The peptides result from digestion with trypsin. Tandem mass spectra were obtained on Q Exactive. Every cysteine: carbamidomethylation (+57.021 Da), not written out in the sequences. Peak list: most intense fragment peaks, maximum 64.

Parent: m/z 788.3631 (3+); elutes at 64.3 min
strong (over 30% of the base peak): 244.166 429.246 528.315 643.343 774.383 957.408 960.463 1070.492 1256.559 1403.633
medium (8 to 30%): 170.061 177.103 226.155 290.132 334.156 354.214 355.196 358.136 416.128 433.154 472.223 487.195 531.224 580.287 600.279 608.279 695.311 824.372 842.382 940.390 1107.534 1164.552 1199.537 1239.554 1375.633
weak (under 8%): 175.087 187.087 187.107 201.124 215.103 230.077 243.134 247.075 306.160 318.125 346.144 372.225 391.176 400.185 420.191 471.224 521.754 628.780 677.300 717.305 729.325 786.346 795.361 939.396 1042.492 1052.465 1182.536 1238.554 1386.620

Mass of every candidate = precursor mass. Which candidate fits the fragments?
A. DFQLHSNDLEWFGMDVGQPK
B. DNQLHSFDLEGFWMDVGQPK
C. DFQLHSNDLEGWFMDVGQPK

B: DNQLHSFDLEGFWMDVGQPK. b and y ions matched in the spectrum: 13 for A, 22 for B and 16 for C.

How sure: firm
Peaks accounted for: y2 244.166 | y3 372.225 | y4 429.246 | y5 528.315 | y6 643.343 | y7 774.383 | y8 960.463 | y9 1107.534 | y10 1164.552 | b2 230.077 | b3 358.136 | b4 471.224 | b5 608.279 | b6 695.311 | b7 842.382 | b8 957.408 | b9 1070.492 | b10 1199.537 | b11 1256.559 | b11²⁺ 628.780 | b12 1403.633 | b13²⁺ 795.361 | y2-H2O 226.155 | y3-H2O 354.214 | y3-NH3 355.196 | y8-NH3²⁺ 472.223 | b6-H2O 677.300 | b7-H2O 824.372 | b8-H2O 939.396 | b8-NH3 940.390 | b11-H2O 1238.554 | b13-H2O²⁺ 786.346 | a5 580.287 | a9 1042.492 | a12 1375.633 | internal DV-CO 187.107 | internal DV 215.103 | internal LE 243.134 | internal MD 247.075 | internal FW-CO 306.160 | internal FW 334.156 | internal MDV 346.144 | internal GFW 391.176 | internal DVGQ 400.185 | internal WMD 433.154 | internal HSFD 487.195